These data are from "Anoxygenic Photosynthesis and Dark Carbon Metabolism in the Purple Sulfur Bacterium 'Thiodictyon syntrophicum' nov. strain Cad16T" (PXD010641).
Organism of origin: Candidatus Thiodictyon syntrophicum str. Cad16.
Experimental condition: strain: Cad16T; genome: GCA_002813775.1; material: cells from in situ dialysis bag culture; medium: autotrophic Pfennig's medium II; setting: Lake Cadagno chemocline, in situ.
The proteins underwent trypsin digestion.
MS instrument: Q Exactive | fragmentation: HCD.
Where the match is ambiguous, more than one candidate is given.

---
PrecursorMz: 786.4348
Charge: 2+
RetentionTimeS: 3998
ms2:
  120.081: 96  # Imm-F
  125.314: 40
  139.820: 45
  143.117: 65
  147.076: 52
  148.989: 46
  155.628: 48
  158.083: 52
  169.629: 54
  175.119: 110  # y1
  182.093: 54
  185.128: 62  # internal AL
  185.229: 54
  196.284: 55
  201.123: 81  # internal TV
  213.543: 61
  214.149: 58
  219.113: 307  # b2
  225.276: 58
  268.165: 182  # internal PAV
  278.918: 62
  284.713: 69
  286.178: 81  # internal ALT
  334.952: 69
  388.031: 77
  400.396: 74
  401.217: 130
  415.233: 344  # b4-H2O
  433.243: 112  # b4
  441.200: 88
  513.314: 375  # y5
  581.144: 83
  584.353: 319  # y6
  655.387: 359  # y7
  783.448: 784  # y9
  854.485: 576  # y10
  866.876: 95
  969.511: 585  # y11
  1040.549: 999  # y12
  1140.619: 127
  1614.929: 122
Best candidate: FALTVADAGAAAPAVAR
Match confidence: 99%
Elemental formula: C70H114N20O21 | Error: +5.3 ppm | Bond coverage: 10 of 16 | Protein's organism: Candidatus Thiodictyon | Neutral mass: 1570.855 Da